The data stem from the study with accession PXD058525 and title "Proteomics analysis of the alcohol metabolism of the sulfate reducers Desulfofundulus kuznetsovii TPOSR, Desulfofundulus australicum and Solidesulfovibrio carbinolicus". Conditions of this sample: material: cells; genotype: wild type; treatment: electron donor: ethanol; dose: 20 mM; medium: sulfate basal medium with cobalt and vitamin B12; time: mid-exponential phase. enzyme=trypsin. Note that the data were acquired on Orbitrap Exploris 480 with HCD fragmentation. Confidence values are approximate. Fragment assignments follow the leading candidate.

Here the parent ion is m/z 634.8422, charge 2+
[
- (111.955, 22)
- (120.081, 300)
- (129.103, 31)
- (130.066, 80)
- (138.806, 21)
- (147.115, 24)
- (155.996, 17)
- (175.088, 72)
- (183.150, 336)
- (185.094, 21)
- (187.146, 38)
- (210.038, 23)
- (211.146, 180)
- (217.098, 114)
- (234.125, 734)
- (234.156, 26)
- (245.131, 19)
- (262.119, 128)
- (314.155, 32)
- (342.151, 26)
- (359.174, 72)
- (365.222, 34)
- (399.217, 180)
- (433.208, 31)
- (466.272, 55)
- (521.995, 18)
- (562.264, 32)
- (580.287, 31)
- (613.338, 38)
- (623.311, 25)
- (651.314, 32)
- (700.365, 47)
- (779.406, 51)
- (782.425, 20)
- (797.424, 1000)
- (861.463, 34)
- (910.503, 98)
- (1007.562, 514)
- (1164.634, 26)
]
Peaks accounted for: 147.115 is y1 +K | 365.222 is y3 +FA | 466.272 is y4 +T | 613.338 is y5 +F | 700.365 is y6 +S | 797.424 is y7 +P | 399.217 is y7²⁺ | 910.503 is y8 +L | 1007.562 is y9 +P | 262.119 is b2 +NF | 359.174 is b3 +P | 129.103 is y1-H2O | 779.406 is y7-H2O | 342.151 is b3-NH3 | 234.125 is a2 | 183.150 is internal PL-CO | 185.094 is internal PS | 211.146 is internal PL | 245.131 is internal FP | 433.208 is internal PSFT | 651.314 is internal PSFTFA | 120.081 is immonium F
Plausible peptides: {"NFPLPSFTFAK": "firm"}
Modifications: none; Elemental formula: C63H89N13O15; Error: +7.7 ppm; Share of listed intensity explained: 86%; Cleavages seen: 8 of 10; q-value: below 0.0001; Protein: histidine kinase (C3Y92_18755, A0A4P6HPX3); Protein positions: 621-631